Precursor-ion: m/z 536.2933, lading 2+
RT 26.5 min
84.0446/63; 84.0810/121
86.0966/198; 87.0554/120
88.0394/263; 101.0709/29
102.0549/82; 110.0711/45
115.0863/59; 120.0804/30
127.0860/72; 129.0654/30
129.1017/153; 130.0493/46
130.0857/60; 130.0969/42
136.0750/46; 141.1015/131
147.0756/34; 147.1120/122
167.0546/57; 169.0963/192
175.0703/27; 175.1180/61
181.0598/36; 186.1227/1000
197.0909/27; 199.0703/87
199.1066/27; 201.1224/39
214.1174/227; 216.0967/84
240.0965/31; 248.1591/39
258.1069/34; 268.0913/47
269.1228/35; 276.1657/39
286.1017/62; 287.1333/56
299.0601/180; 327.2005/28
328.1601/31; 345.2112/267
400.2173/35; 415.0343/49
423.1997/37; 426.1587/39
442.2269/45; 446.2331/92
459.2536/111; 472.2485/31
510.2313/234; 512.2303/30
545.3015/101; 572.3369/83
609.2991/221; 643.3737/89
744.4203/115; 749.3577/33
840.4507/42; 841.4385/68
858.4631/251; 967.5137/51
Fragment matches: 147.1120 is y1 +K, 248.1591 is y2 +T, 345.2112 is y3 +P, 459.2536 is y4 +N, 572.3369 is y5 +L, 643.3737 is y6 +A, 744.4203 is y7 +T, 858.4631 is y8 +N, 214.1174 is b2 +NV, 328.1601 is b3 +N, 129.1017 is y1-H2O, 130.0857 is y1-NH3, 327.2005 is y3-H2O, 442.2269 is y4-NH3, 840.4507 is y8-H2O, 841.4385 is y8-NH3, 197.0909 is b2-NH3, 87.0554 is a1, 186.1227 is a2, 199.1066 is PT internal, 216.0967 is NT internal, 269.1228 is NTA-H2O internal, 287.1333 is NTA internal, 400.2173 is NTAL internal, 84.0810 is immonium K-NH3, 86.0966 is immonium L/I
Match: NVNTALNPTK
Reliability: 0.99
Next best: n/a
Elemental formula: C45H78N14O16
Calculated mass: 1070.5720 Da
Precursor mass error: +0.0 ppm
Backbone bonds with an ion: 8 of 9
Source protein: NEDD8-activating enzyme E1 regulatory subunit (NAE1, A0A671TL69)
Position in protein: 270-279
Organism: Sparus aurata
Observed mass: 1070.572 Da

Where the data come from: The sample analysed here came from Sparus aurata. Conditions of this sample: material: skin mucus; treatment: hypoxia. Proteolysis was carried out with trypsin. The experiment used Q Exactive as its mass spectrometer.